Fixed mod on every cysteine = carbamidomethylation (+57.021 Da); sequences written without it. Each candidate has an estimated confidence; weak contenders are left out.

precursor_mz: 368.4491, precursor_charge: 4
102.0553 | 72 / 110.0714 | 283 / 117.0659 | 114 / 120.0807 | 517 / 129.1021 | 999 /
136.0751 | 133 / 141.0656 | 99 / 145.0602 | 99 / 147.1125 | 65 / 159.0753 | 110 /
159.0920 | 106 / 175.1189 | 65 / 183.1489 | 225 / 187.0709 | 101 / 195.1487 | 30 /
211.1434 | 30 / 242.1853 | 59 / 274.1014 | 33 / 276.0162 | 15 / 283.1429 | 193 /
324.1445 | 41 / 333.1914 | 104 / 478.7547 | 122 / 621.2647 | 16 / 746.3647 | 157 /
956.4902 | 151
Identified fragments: y1 +K = 147.1125; y2 +W = 333.1914; y5 +FEH = 746.3647; y7 +PI = 956.4902; y7++ = 478.7547; b2 +SG = 145.0602; b3 +E = 274.1014; y1-H2O = 129.1021; a2 = 117.0659; internal GE-CO = 159.0753; internal PI-CO = 183.1489; internal GE = 187.0709; internal PI = 211.1434; internal LK = 242.1853; internal HW = 324.1445; imm(E) = 102.0553; imm(H) = 110.0714; imm(F) = 120.0807; imm(W) = 159.0920
Candidate: SGELKPIFEHWK
ID confidence: confident
Could also be: none in contention
Modified residues: none | Theoretical neutral mass: 1469.7667 Da | Precursor mass error: +0.4 ppm | Matched intensity: 86% | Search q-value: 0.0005 | Species: Pseudomonas putida | Order not fixed by the main ion series: S1-G2, L4-K5, P6-I7, F8-H10

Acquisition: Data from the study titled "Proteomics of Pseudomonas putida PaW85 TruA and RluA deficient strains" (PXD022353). Sample from Pseudomonas putida KT2440. Recorded for this sample: strain: PaW85 (KT2440 isogenic); material: whole cells; genotype: truA deletion; medium: M9 glucose + casamino acids; time: mid-log phase. enzyme=trypsin. These spectra were measured on LTQ Orbitrap XL.